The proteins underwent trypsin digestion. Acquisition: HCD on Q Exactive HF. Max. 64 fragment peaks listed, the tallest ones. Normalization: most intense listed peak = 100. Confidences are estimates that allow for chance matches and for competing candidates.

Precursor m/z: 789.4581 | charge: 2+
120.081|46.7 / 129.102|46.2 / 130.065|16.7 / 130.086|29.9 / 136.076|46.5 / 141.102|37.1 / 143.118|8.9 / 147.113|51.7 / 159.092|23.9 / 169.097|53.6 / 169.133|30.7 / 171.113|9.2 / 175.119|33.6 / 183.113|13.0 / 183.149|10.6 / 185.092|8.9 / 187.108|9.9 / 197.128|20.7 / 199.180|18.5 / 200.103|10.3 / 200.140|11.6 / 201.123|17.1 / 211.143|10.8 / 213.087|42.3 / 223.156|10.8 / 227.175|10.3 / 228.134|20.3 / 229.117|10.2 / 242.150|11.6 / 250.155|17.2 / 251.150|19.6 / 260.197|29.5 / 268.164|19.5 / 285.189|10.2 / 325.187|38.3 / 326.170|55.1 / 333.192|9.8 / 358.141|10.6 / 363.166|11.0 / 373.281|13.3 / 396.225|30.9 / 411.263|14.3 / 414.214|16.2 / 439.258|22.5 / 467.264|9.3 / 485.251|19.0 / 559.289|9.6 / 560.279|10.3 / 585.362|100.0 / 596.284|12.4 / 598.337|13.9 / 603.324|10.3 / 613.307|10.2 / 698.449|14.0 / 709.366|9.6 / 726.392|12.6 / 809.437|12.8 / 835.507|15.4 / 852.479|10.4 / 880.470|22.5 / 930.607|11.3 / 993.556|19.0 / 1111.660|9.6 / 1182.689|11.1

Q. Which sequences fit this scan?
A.
#1 APVQAYLHIPDIIK (prob. 99%)

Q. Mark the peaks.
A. 129.10 [y1-H2O]; 130.09 [y1-NH3]; 136.08 [immonium Y]; 141.10 [a2]; 147.11 [y1]; 169.10 [b2]; 169.13 [internal PV-CO]; 183.15 [internal IP-CO]; 185.09 [internal PD-CO]; 197.13 [internal PV]; 199.18 [internal II-CO]; 200.10 [internal QA]; 200.14 [internal VQ-CO]; 201.12 [internal DI-CO]; 211.14 [internal IP]; 213.09 [internal PD]; 223.16 [internal LH-CO]; 227.18 [internal II]; 228.13 [internal VQ]; 229.12 [internal DI]; 250.16 [b3-H2O]; 251.15 [internal LH]; 260.20 [y2]; 268.16 [b3]; 325.19 [internal PVQ]; 326.17 [internal IPD]; 363.17 [internal QAY]; 373.28 [y3]; 396.23 [b4]; 414.21 [internal YLH]; 439.26 [internal IPDI]; 467.26 [b5]; 485.25 [internal AYLH]; 559.29 [internal PVQAY]; 585.36 [y5]; 603.32 [b11(2+)]; 613.31 [b6-NH3]; 698.45 [y6]; 726.39 [b7-NH3]; 835.51 [y7]; 852.48 [a8]; 880.47 [b8]; 993.56 [b9]; 1111.66 [y9]; 1182.69 [y10]

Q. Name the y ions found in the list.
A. y1, y2, y3, y5, y6, y7, y9 and y10.